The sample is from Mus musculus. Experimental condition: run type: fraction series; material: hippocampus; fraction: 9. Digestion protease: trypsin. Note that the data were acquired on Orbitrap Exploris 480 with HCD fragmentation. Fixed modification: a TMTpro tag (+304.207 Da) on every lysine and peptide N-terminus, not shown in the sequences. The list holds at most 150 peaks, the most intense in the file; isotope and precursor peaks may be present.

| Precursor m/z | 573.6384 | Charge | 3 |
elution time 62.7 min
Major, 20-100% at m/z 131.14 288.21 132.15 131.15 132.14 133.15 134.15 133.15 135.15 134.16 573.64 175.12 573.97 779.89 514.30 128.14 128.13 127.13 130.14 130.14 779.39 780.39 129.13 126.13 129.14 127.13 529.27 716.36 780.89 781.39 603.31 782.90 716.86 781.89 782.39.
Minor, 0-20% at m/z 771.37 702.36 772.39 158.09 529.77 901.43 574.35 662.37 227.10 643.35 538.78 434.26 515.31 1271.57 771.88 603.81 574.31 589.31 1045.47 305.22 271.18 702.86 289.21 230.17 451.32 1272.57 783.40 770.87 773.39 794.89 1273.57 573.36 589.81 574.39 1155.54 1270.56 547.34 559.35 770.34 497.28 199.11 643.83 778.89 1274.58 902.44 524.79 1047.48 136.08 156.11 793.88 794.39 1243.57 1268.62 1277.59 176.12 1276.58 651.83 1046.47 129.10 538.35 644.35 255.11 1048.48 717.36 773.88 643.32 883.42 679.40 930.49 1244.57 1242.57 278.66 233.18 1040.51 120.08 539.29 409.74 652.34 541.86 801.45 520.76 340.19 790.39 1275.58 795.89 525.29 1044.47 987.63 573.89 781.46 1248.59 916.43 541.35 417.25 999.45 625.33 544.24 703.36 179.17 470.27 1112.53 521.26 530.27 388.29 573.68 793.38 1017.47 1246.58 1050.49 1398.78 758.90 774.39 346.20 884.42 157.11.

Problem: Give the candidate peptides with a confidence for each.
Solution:
- ELDREEEPELR - firm, 99%

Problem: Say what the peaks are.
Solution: 175.12 = y1, 288.21 = y2, 417.25 = y3, 514.30 = y4, 643.35 = y5, 772.39 = y6, 901.43 = y7, 529.27 = y8^2, 643.32 = y10^2, 434.26 = b1, 547.34 = b2, 662.37 = b3, 409.74 = b4^2, 538.78 = b6^2, 603.31 = b7^2, 651.83 = b8^2, 716.36 = b9^2, 157.11 = y1-H2O, 158.09 = y1-NH3, 271.18 = y2-NH3, 497.28 = y4-NH3, 625.33 = y5-H2O, 883.42 = y7-H2O, 1040.51 = y8-NH3, 520.76 = y8-NH3^2, 1155.54 = y9-NH3, 1268.62 = y10-NH3, 801.45 = b4-NH3, 930.49 = b5-NH3, 573.64 = parent^3, 199.11 = EP-CO internal, 227.10 = EP internal, 340.19 = PEL internal, 544.24 = REEE internal, 305.22 = cleaved tag, 126.13 = reporter ion, 127.13 = reporter ion, 127.13 = reporter ion, 128.13 = reporter ion, 128.14 = reporter ion, 129.13 = reporter ion, 129.14 = reporter ion, 130.14 = reporter ion, 130.14 = reporter ion, 131.14 = reporter ion, 131.15 = reporter ion, 132.14 = reporter ion, 132.15 = reporter ion, 133.15 = reporter ion, 133.15 = reporter ion, 134.15 = reporter ion, 134.16 = reporter ion, 135.15 = reporter ion, 176.12 = y1 M+1, 289.21 = y2 M+1, 515.31 = y4 M+1, 521.26 = y8-NH3^2 M+1, 529.77 = y8^2 M+1, 530.27 = y8^2 M+2, 539.29 = b6^2 M+1, 573.97 = parent^3 M+1, 574.31 = parent^3 M+2, 603.81 = b7^2 M+1, 643.83 = y10^2 M+1, 644.35 = y5 M+1, 652.34 = b8^2 M+1, 716.86 = b9^2 M+1, 717.36 = b9^2 M+2, 773.39 = y6 M+1, 884.42 = y7-H2O M+1, 902.44 = y7 M+1

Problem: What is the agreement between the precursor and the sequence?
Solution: The calculated m/z comes out at 573.6342, for an error of +7.3 ppm.

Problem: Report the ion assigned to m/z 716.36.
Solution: m/z 716.36: b9^2, the first 9 residues (ELDREEEPE), charge 2+.

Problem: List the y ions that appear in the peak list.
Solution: y1, y2, y3, y4, y5, y6, y7, y8 and y10.

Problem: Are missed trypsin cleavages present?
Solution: 1 skipped, after R4.